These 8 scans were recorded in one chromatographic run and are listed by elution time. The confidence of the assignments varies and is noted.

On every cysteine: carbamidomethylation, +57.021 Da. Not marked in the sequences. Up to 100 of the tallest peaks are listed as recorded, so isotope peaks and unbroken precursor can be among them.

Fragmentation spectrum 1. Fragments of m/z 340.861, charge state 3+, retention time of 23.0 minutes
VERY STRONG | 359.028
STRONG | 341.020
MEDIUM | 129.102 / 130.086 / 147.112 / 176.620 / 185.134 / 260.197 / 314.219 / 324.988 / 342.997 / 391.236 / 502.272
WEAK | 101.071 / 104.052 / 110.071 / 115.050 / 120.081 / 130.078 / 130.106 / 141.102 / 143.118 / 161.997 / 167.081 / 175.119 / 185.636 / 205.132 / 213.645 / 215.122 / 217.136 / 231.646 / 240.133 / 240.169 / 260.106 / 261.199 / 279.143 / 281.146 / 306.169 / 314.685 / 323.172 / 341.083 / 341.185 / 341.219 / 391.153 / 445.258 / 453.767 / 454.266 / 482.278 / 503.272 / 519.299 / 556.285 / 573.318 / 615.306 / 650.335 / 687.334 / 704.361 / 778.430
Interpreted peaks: Q immonium at 101.071 | M immonium at 104.052 | y1-H2O at 129.102 | y1-NH3 at 130.086 | y1-H2O+i at 130.106 | y1 at 147.112 | y2 at 260.197 | y2+i at 261.199 | y3 at 391.236 | y4 at 519.299 | y5 at 650.335 | y6 at 778.430
Best candidate: K[+114.0429]KMQMLK (95%)

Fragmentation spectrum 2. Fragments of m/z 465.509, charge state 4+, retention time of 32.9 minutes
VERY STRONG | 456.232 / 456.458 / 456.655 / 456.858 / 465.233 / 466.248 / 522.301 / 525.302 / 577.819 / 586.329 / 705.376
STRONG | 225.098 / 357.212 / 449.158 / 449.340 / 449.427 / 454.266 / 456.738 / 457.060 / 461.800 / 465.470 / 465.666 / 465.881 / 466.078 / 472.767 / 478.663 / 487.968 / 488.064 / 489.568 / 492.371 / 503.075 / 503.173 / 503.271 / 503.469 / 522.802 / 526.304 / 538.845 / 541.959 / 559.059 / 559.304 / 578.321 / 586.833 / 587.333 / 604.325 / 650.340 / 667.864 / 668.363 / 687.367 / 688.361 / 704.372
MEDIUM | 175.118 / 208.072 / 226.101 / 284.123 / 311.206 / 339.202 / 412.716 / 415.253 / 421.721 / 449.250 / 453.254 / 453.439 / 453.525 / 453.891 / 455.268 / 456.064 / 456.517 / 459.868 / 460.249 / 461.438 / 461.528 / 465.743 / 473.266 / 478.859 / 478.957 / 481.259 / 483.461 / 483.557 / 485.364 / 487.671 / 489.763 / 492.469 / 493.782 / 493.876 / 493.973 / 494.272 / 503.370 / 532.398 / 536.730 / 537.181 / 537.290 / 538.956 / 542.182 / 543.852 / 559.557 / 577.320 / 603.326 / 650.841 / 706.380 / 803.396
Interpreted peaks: DPA internal at 284.123 | b3-H2O at 339.202 | b3 at 357.212 | y6^2 at 415.253 | b4 at 454.266 | b4+i at 455.268 | y7^2 at 472.767 | y7^2+i at 473.266 | y8^2 at 522.301 | y8^2+i at 522.802 | b5 at 525.302 | b5+i at 526.304 | y9-H2O^2 at 577.320 | y9-NH3^2 at 577.819 | y9-NH3^2+i at 578.321 | y9^2 at 586.329 | y9^2+i at 586.833 | y9^2+2i at 587.333 | y10^2 at 667.864 | y10^2+i at 668.363 | b6 at 688.361
Best candidate: KLDPAYQVDRGNK[+114.0429]IK (75%); or KLDPAYQVDRGNKIK[+114.0429] (25%)
Too few site-determining ions to place the modification firmly.

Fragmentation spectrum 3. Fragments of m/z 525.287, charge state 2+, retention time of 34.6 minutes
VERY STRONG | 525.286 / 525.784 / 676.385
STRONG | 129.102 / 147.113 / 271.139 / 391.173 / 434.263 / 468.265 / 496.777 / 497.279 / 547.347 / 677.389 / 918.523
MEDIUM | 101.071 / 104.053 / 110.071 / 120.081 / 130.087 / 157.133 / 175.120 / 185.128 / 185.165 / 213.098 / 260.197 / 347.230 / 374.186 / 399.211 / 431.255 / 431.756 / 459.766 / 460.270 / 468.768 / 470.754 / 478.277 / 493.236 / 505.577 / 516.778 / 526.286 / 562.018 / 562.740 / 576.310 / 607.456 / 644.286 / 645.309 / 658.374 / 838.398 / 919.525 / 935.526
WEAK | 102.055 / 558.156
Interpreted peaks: E immonium at 102.055 | M immonium at 104.053 | y1-H2O at 129.102 | y1-NH3 at 130.087 | y1 at 147.113 | y2 at 260.197 | y3 at 347.230 | b2 at 374.186 | y4 at 434.263 | y7^2 at 459.766 | y7^2+i at 460.270 | precursor-NH3^2 at 516.778 | precursor^2 at 525.286 | precursor^2+i at 525.784 | precursor^2+2i at 526.286 | y5 at 547.347 | y6-H2O at 658.374 | y6 at 676.385 | y6+i at 677.389 | y7 at 918.523 | y7+i at 919.525
Best candidate: MK[+114.0429]ELSSLK (99%)

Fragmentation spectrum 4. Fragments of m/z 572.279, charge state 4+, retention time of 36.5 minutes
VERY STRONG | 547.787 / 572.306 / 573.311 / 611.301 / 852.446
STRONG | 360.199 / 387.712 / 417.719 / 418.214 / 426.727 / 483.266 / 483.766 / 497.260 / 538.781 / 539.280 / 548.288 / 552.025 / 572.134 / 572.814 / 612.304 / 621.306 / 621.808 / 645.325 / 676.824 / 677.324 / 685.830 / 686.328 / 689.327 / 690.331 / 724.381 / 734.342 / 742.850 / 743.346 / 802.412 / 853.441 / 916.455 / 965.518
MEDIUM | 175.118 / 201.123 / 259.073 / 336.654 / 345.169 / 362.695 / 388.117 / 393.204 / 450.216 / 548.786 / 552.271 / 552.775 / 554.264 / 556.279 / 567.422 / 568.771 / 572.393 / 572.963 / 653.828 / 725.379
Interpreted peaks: y1 at 175.118 | b6-NH3^2 at 336.654 | b6^2 at 345.169 | y3 at 360.199 | y6^2 at 362.695 | y7-NH3^2 at 418.214 | y7^2 at 426.727 | b8-NH3^2 at 450.216 | y8^2 at 483.266 | y8^2+i at 483.766 | y4 at 497.260 | y9-H2O^2 at 538.781 | y9-H2O^2+i at 539.280 | y9^2 at 547.787 | y9^2+i at 548.288 | y9^2+2i at 548.786 | precursor-CH4SO^4 at 556.279 | y5 at 611.301 | y5+i at 612.304 | y10^2 at 621.306 | y10^2+i at 621.808 | y11-CH4SO^2 at 653.828 | y11-H2O^2 at 676.824 | y11-H2O^2+i at 677.324 | y11^2 at 685.830 | y11^2+i at 686.328 | b6 at 689.327 | b6+i at 690.331 | y6 at 724.381 | y6+i at 725.379 | y12-NH3^2 at 734.342 | y12^2 at 742.850 | y12^2+i at 743.346 | b7 at 802.412 | y7 at 852.446 | y7+i at 853.441 | b8 at 916.455 | y8 at 965.518
Best candidate: KKMEGDLNEM[+15.9949]EIQLNHANR (99%)

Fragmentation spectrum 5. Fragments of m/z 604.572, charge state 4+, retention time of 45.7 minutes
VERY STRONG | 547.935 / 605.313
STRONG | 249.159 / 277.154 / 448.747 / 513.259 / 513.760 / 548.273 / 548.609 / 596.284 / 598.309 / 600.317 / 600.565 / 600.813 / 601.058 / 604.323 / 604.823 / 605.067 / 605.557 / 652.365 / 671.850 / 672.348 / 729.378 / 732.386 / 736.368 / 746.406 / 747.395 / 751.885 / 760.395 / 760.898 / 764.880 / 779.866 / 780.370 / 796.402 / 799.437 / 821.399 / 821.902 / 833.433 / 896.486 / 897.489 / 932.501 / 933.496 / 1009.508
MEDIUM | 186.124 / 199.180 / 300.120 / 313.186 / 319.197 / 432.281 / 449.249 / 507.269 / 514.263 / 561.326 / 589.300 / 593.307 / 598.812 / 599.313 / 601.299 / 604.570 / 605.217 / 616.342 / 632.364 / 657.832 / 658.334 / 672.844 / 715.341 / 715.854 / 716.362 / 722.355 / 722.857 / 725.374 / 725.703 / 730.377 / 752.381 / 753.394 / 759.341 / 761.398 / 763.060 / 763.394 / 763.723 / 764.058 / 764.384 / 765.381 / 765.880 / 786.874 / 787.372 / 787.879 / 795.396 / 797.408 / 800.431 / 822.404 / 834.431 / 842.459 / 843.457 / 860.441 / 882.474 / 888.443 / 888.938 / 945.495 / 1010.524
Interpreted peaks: y7^2 at 448.747 | y7^2+i at 449.249 | b15^3 at 507.269 | precursor-NH3^4 at 600.317 | precursor-NH3^4+i at 600.565 | precursor-NH3^4+2i at 600.813 | precursor^4 at 604.570 | precursor^4+i at 604.823 | y5 at 652.365 | y20^3 at 725.374 | y20^3+i at 725.703 | b15-NH3^2 at 751.885 | b15-NH3^2+i at 752.381 | b15^2 at 760.395 | b15^2+i at 760.898 | b15^2+2i at 761.398 | y21^3 at 763.060 | y21^3+i at 763.394 | y21^3+2i at 763.723 | y21^3+3i at 764.058 | y6 at 799.437 | y15^2 at 860.441 | b9 at 882.474 | y7 at 896.486 | y7+i at 897.489 | y19^2 at 1009.508
Best candidate: KLRPGSGGEKPPDEAPFTYQLK (99%)

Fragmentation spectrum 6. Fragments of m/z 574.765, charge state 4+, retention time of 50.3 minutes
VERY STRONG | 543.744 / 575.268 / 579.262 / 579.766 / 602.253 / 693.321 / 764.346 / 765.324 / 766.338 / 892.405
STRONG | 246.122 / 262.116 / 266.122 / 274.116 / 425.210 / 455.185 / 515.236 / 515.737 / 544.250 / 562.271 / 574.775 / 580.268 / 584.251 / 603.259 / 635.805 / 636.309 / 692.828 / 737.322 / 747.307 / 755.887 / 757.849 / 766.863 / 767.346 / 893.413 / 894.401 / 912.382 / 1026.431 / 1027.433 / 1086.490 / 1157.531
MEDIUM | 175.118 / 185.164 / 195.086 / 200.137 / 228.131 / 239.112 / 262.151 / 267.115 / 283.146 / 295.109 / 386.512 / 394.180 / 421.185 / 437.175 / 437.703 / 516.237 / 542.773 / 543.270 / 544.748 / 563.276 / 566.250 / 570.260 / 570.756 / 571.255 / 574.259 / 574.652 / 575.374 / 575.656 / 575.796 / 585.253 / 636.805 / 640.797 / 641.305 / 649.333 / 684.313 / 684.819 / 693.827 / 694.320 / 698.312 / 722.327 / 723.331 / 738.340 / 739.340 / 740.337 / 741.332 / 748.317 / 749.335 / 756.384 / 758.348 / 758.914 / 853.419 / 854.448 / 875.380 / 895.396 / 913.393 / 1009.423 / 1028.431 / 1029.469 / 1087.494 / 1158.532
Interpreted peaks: y1 at 175.118 | GH internal at 195.086 | NI-CO internal at 200.137 | NI internal at 228.131 | b2 at 239.112 | FN internal at 262.116 | y2 at 262.151 | HQ internal at 266.122 | y10^3 at 386.512 | AGHQ internal at 394.180 | y3 at 425.210 | b4-H2O at 437.175 | y7-H2O^2 at 437.703 | b4 at 455.185 | y8^2 at 515.236 | y8^2+i at 515.737 | y8^2+2i at 516.237 | y9^2 at 543.744 | y9^2+i at 544.250 | y9^2+2i at 544.748 | y4 at 562.271 | y4+i at 563.276 | b9^2 at 570.260 | y10-NH3^2 at 570.756 | y10-NH3^2+i at 571.255 | a5 at 574.259 | y10^2 at 579.262 | y10^2+i at 579.766 | y10^2+2i at 580.268 | b5-H2O at 584.251 | b5-H2O+i at 585.253 | b5 at 602.253 | b5+i at 603.259 | y11^2 at 635.805 | y11^2+i at 636.309 | y11^2+2i at 636.805 | y12-NH3^2 at 684.313 | y12-NH3^2+i at 684.819 | y12^2 at 692.828 | y5 at 693.321 | y5+i at 694.320 | a6 at 737.322 | b6-H2O at 747.307 | b13-H2O^2 at 757.849 | b13-H2O^2+i at 758.348 | y6 at 764.346 | b6 at 765.324 | b13^2 at 766.863 | y7-NH3 at 875.380 | y7 at 892.405 | y7+i at 893.413 | b7 at 912.382 | b7+i at 913.393 | b8-NH3 at 1009.423 | b8 at 1026.431 | b8+i at 1027.433 | b8+2i at 1028.431 | y8 at 1029.469 | y9 at 1086.490 | y9+i at 1087.494 | y10 at 1157.531 | y10+i at 1158.532
Best candidate: HTTDFYFNIAGHQAMHYSR (99%)

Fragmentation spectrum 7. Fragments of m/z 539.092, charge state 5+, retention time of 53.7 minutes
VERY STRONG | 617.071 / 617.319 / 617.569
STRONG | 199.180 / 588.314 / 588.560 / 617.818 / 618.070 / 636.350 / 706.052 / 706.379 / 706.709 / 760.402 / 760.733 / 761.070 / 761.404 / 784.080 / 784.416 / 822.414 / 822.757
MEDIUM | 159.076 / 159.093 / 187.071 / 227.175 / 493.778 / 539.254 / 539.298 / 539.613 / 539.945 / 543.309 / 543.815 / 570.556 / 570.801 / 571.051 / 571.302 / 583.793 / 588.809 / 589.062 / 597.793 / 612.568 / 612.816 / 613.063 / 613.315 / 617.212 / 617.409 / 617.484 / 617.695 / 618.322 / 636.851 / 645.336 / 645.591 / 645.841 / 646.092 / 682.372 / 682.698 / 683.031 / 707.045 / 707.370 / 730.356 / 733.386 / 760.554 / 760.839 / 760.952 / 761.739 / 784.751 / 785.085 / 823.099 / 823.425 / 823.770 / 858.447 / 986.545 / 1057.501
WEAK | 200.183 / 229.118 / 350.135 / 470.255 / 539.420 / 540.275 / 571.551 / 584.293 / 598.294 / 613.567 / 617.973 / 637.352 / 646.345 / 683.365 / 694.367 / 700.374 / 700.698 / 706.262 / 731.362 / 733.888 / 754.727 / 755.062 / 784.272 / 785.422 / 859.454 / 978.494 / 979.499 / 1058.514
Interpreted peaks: W immonium at 159.093 | a2 at 199.180 | a2+i at 200.183 | b2 at 227.175 | DAY internal at 350.135 | y11^3 at 470.255 | y8^2 at 493.778 | y9^2 at 543.309 | y9^2+i at 543.815 | y10^2 at 636.350 | y10^2+i at 636.851 | y10^2+2i at 637.352 | y16^3 at 682.372 | y17^3 at 706.052 | y6 at 730.356 | y6+i at 731.362 | y12^2 at 733.386 | y12^2+i at 733.888 | y18^3 at 760.402 | y18^3+i at 760.733 | y18^3+2i at 761.070 | y18^3+3i at 761.404 | y19^3 at 784.080 | y19^3+i at 784.416 | y19^3+2i at 784.751 | y19^3+3i at 785.085 | y20^3 at 822.414 | y7 at 858.447 | y7+i at 859.454 | y8 at 986.545
Best candidate: LIDAYAFRIYGHWVKKGQQQNR (99%)

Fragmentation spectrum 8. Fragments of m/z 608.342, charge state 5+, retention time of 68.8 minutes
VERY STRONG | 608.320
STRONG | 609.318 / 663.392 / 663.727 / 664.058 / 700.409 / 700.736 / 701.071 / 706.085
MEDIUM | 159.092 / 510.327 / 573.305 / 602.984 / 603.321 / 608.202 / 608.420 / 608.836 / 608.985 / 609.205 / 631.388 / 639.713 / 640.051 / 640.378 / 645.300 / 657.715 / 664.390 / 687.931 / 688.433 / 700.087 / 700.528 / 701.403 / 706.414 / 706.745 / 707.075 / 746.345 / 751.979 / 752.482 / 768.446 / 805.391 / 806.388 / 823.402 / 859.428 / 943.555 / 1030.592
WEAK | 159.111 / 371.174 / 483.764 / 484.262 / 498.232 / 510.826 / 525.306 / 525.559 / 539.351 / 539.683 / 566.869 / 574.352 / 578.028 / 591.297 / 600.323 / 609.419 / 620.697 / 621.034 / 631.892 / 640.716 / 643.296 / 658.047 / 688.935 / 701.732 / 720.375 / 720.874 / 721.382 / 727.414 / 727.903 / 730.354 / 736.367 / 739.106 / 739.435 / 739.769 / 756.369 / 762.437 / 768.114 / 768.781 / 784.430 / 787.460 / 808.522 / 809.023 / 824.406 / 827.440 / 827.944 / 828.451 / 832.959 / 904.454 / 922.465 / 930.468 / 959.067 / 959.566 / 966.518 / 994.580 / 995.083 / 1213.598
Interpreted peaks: y9^2 at 510.327 | y9^2+i at 510.826 | y14^3 at 539.351 | y14^3+i at 539.683 | y10^2 at 566.869 | b5 at 573.305 | y16^3 at 620.697 | y16^3+i at 621.034 | y11^2 at 631.388 | y11^2+i at 631.892 | y17^3 at 639.713 | y17^3+i at 640.051 | y18^3 at 663.392 | y18^3+i at 663.727 | y18^3+2i at 664.058 | y18^3+3i at 664.390 | y12^2 at 687.931 | y12^2+i at 688.433 | y12^2+2i at 688.935 | y19^3 at 706.085 | y19^3+i at 706.414 | y19^3+2i at 706.745 | y19^3+3i at 707.075 | b6 at 736.367 | y20^3 at 739.106 | y20^3+i at 739.435 | y20^3+2i at 739.769 | y13^2 at 751.979 | y13^2+i at 752.482 | y21^3 at 768.114 | y21^3+i at 768.446 | y21^3+2i at 768.781 | b7-H2O at 805.391 | b7-H2O+i at 806.388 | y14^2 at 808.522 | y14^2+i at 809.023 | b7 at 823.402 | b7+i at 824.406 | b8-H2O at 904.454 | b8 at 922.465 | y17^2 at 959.067 | y17^2+i at 959.566 | y18^2 at 994.580 | y18^2+i at 995.083
Best candidate: LPFNTYSVQAGEDLKIEIPVIGRPRPK (98%)

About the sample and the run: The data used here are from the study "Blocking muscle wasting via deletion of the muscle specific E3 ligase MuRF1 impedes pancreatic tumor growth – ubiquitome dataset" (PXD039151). Sample organism: Mus musculus. Protease for the digest: trypsin. Measured on Orbitrap Fusion Lumos (HCD).